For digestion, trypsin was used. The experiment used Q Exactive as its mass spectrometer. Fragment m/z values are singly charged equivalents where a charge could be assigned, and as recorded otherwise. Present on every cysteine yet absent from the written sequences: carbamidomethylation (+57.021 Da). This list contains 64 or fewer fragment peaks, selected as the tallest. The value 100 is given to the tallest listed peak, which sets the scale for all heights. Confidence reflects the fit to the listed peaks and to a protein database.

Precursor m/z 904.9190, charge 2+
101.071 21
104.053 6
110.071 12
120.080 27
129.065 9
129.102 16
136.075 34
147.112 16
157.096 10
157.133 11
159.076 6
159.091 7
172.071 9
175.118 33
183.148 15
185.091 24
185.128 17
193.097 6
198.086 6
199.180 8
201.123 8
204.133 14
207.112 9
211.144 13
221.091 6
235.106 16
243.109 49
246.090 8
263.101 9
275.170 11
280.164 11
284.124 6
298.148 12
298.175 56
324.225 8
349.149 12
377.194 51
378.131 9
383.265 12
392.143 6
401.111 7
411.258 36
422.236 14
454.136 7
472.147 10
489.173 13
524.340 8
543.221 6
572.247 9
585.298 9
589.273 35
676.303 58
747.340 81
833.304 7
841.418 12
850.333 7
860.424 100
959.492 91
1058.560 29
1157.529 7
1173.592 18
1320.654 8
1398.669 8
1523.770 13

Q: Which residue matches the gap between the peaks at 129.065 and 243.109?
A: The gap is 114.044, which matches asparagine (N), residue mass 114.043.

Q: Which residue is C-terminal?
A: Arginine (R)

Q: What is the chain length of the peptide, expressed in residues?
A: Length: 17 residues.

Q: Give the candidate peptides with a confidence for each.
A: AGNMDFDVVIASPDAMR
Certainty: firm

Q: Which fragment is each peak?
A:
ion	m/z
y1	175.118
y3	377.194
y5	589.273
y6	676.303
y7	747.340
y8	860.424
y9	959.492
y10	1058.560
y11	1173.592
y12	1320.654
b2	129.065
b3	243.109
b5	489.173
b8	850.333
y5-NH3	572.247
b5-NH3	472.147
b8-NH3	833.304
a2	101.071
internal SP-CO	157.096
internal IA-CO	157.133
internal AS	159.076
internal GN	172.071
internal SP	185.091
internal IA	185.128
internal DF-CO	235.106
internal NM	246.090
internal DF	263.101
internal PDA	284.124
internal VVIA	383.265
Imm-M	104.053
Imm-F	120.080

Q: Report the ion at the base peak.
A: m/z 860.424 is y8: the last 8 residues (IASPDAMR), charge 1+.

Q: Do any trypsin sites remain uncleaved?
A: None.